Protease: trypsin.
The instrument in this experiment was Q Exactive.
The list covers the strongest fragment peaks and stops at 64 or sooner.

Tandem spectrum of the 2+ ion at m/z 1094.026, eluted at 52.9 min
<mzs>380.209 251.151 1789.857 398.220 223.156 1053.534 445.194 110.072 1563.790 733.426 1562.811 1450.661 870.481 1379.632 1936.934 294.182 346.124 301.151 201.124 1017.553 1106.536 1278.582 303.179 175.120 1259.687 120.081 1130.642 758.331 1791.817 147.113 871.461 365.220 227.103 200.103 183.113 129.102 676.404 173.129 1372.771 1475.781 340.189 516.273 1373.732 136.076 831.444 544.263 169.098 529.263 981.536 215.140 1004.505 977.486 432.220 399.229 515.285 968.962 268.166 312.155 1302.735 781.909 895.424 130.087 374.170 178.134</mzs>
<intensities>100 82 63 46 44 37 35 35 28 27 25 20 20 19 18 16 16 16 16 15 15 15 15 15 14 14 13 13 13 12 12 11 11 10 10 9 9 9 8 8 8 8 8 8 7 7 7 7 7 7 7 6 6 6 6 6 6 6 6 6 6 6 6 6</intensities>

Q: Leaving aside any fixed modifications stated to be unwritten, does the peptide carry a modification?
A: The answer is no.

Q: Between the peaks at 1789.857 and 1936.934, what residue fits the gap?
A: Observed 147.077, residue mass 147.068, matched to phenylalanine (F).

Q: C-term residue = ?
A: Arginine (R)

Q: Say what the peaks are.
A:
  175.12 y1 +R
  303.18 y2 +Q
  432.22 y3 +E
  977.49 y8
  1106.54 y9 +E
  1278.58 y11 +GD
  1379.63 y12 +T
  1450.66 y13 +A
  1789.86 y16 +PEL
  895.42 y16 2+
  1936.93 y17 +F
  968.96 y17 2+
  251.15 b2 +HL
  398.22 b3 +F
  380.21 b3-H2O
  223.16 a2
  227.10 internal PE
  340.19 internal PEL
  374.17 internal FPE
  110.07 immonium H
  120.08 immonium F

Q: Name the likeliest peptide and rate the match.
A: HLFPELATGDEMMALVEQR (90%)